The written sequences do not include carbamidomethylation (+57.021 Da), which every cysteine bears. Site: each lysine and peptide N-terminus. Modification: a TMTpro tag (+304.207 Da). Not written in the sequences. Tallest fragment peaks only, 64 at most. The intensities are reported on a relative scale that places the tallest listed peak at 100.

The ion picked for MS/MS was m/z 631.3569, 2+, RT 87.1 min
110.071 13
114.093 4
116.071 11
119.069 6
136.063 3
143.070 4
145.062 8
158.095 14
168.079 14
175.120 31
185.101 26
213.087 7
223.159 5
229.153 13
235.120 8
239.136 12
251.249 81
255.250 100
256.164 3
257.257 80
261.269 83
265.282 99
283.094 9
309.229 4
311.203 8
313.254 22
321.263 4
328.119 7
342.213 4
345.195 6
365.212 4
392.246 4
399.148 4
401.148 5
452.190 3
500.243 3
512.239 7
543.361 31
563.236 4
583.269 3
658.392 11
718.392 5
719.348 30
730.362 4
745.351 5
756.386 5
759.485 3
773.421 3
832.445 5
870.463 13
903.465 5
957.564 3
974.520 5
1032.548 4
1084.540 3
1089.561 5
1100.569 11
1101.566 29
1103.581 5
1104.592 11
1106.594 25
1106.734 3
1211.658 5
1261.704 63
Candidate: SPDDLAALR, 99%
Mods: only the fixed ones; Calculated monoisotopic mass: 1260.6999 Da; Mass error: -0.5 ppm; Explained intensity: 22%; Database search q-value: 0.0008; Termini: one end was not made by the enzyme; Residues whose order the peaks leave open: none
Identified fragments: 1261.704 (precursor) | 543.361 (y5) | 175.120 (y1) | 719.348 (b4) | 158.095 (y1-NH3) | 870.463 (y8) | 658.392 (y6) | 974.520 (b7) | 756.386 (y7-NH3) | 903.465 (b6) | 832.445 (b5) | 392.246 (b1) | 342.213 (y3-NH3) | 773.421 (y7)

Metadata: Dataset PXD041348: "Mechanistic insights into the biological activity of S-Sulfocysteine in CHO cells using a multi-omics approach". The analysed material came from Cricetulus griseus. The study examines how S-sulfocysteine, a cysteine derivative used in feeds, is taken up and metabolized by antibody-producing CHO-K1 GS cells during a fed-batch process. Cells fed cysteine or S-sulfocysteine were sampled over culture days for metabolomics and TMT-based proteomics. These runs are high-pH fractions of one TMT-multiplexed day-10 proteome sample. Conditions of this sample: run type: fraction series; strain: CHO-K1 GS; material: cells; extract: tryptic peptides, high pH reversed-phase fraction; fraction: fraction 2. The peptides result from digestion with trypsin. The measurements were made on timsTOF Pro.